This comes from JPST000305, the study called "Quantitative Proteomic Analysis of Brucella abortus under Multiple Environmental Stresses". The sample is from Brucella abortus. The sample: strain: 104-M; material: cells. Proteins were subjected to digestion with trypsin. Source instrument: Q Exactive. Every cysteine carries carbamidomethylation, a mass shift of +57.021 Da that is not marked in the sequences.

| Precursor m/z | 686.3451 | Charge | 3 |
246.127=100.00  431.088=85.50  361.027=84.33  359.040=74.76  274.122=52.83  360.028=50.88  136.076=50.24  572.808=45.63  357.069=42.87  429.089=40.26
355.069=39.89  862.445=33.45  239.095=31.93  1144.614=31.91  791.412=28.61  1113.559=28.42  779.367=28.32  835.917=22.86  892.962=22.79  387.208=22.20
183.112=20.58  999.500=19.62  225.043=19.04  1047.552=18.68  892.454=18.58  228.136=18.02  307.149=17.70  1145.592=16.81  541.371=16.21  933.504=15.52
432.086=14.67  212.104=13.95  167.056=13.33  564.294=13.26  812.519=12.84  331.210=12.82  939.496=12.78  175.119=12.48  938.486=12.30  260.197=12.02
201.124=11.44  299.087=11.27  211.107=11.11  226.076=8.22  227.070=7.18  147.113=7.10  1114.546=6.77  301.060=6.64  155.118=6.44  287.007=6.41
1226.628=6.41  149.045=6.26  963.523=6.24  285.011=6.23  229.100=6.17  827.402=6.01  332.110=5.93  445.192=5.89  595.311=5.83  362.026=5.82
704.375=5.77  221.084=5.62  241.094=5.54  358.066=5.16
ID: CLILSDELNHASMIEGVR
Confidence: confident, 99%
Lower-ranked matches: none
Precursor error: +2.6 ppm
Backbone bonds with an ion: 11 of 17
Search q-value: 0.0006
Source protein: 5-aminolevulinate synthase (hemA, Q57F39)
Position in protein: 132-149
Measured neutral mass: 2056.013 Da
Termini: one end was not made by the enzyme
Order not fixed by the main ion series: C1-L2, S5-E7, M13-E15, G16-V17
Assignments: 175.12 -> y1, 246.13 -> a2, 274.12 -> b2, 331.21 -> y3, 332.11 -> internal-SDE, 387.21 -> b3, 445.19 -> internal-LSDE, 704.38 -> y6, 779.37 -> y14^2+, 791.41 -> y7, 827.40 -> y15-NH3^2+, 835.92 -> y15^2+, 862.45 -> y8, 892.45 -> y16^2+, 892.96 -> y16^2+ iso1, 999.50 -> y9, 1113.56 -> y10, 1226.63 -> y11